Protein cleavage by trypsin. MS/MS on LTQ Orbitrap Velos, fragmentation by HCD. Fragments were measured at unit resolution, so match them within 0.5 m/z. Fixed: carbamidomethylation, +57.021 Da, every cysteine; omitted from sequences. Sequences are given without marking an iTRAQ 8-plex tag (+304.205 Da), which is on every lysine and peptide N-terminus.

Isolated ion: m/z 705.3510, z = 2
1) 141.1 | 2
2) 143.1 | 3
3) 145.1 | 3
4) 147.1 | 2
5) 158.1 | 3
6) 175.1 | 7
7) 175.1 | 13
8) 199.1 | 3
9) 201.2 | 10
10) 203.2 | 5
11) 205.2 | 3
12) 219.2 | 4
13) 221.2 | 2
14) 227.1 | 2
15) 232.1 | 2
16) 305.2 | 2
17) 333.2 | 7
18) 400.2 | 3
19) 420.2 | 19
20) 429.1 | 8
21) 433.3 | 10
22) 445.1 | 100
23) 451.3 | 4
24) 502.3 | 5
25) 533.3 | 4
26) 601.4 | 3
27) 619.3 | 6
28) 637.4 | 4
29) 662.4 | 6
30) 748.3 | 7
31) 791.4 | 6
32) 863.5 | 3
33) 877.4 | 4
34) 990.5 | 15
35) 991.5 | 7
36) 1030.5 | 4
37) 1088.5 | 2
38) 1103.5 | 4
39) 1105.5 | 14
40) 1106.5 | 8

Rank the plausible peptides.
QWEETQER - very high, 99%

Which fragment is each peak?
158.1: y_1-NH3; 175.1: y_1; 433.3: b_1; 533.3: y_4; 601.4: b_2-H2O; 619.3: b_2; 662.4: y_5; 748.3: b_3; 791.4: y_6; 877.4: b_4; 1088.5: b_6-H2O; 1106.5: b_6

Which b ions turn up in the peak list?
b1, b2, b3, b4 and b6.

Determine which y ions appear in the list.
y1, y4, y5 and y6.